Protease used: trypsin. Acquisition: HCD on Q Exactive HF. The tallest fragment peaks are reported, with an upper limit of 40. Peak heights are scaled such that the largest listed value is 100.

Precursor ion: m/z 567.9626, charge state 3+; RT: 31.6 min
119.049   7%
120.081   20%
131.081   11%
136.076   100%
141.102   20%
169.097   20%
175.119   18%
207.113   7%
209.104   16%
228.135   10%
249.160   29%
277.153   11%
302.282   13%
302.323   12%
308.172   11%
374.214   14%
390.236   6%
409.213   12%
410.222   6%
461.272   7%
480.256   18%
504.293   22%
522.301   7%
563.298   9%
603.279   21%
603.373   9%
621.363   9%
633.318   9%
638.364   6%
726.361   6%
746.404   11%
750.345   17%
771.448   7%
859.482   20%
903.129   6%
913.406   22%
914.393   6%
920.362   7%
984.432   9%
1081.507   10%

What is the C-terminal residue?
Arginine [R].

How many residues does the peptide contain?
A total of 15 residues.

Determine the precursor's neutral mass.
1700.866 Da, the result of (m/z minus 1.00728) times 3.

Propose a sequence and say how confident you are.
HAVITVPAYFNDAQR
Reliability: 99%
Lower-ranked matches: none in contention

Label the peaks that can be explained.
175.12: y1 | 374.21: y3 | 603.28: y5 | 750.35: y6 | 913.41: y7 | 1081.51: y9 | 209.10: b2 | 308.17: b3 | 522.30: b5 | 621.36: b6 | 504.29: b5-H2O | 603.37: b6-H2O | 771.45: b8-H2O | 141.10: internal PA-CO | 169.10: internal PA | 120.08: Imm-F | 136.08: Imm-Y

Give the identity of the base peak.
m/z 136.076 is assigned as Imm-Y, that is, the immonium ion of tyrosine.

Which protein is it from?
Uncharacterized protein (G6F51_012999, A0A9P6XVA3, Rhizopus oryzae), residues 171 to 185; it is shared, with other genes numbering 3.

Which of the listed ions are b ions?
b2, b3, b5 and b6.